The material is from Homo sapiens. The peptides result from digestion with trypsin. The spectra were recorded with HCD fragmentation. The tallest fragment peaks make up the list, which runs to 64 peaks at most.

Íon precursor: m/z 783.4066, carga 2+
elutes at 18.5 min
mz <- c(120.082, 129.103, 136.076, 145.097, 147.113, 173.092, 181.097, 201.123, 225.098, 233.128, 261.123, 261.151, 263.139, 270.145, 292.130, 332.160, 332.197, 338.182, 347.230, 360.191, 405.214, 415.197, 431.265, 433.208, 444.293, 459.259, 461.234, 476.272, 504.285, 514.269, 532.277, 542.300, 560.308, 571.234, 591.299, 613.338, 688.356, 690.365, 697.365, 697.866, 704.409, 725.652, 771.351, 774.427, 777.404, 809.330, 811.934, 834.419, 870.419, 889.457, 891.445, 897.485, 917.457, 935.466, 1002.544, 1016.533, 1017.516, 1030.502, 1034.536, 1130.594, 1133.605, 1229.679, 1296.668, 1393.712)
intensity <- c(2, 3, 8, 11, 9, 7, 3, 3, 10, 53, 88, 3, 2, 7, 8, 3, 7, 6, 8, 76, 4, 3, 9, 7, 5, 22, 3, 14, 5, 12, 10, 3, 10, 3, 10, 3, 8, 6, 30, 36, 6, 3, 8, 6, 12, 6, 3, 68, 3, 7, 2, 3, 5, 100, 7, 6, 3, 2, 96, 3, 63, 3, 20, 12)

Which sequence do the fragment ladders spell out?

The precursor is at m/z 783.4066, its charge is 2+, and its neutral mass is 1564.799 Da.

The y ladder begins at 19.018 (water plus a proton) and is read from the C-terminus:
y1 147.113: +128.095 = K
y3 347.230: +200.117 = maybe L/I + S, or T + V; order not shown
y4 476.272: +129.042 = maybe E
y5 591.299: +115.027 = D
y6 690.365: +99.066 = V
y7 777.404: +87.039 = S
y8 834.419: +57.015 = G
y9 935.466: +101.047 = T
y10 1034.536: +99.070 = V
y11 1133.605: +99.069 = V
y12 1296.668: +163.063 = Y
y13 1393.712: +97.044 = P
From the end of the y ladder to the whole peptide (MH+): 172.09 = maybe A + T; order not shown

Stepping through the b ions from the N-terminus, beginning from a proton (1.007):
b2 173.092: +172.085 = maybe A + T; order not shown
b3 270.145: +97.053 = P
b4 433.208: +163.063 = Y
b5 532.277: +99.069 = V

These singly charged ions give only part of the sequence: [172.085 Da]PYVVTGSVD[129.042 Da][200.117 Da]K.

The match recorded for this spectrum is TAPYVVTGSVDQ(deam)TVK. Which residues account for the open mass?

172.085: TA, 172.085 by calculation
129.042: Q(deam), 129.043 by calculation
200.117: TV, 200.116 by calculation
The peptide's calculated mass is 1564.798 Da.

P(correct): 99%
Annotation:
129.103 → y1-H2O
136.076 → imm. Y
145.097 → a2
147.113 → y1
173.092 → b2
201.123 → int(VT)
233.128 → int(PY-CO)
261.123 → int(PY)
263.139 → int(YV)
270.145 → b3
332.160 → int(APY)
347.230 → y3
360.191 → int(PYV)
405.214 → a4
415.197 → b4-H2O
433.208 → b4
459.259 → int(PYVV)
476.272 → y4
504.285 → a5
514.269 → b5-H2O
532.277 → b5
560.308 → int(PYVVT)
591.299 → y5
613.338 → b6-H2O
688.356 → y13-H2O 2+
690.365 → y6
697.365 → y13 2+
697.866 → y13 2+ M+1
777.404 → y7
834.419 → y8
917.457 → y9-H2O
935.466 → y9
1016.533 → y10-H2O
1017.516 → y10-NH3
1034.536 → y10
1133.605 → y11
1296.668 → y12
1393.712 → y13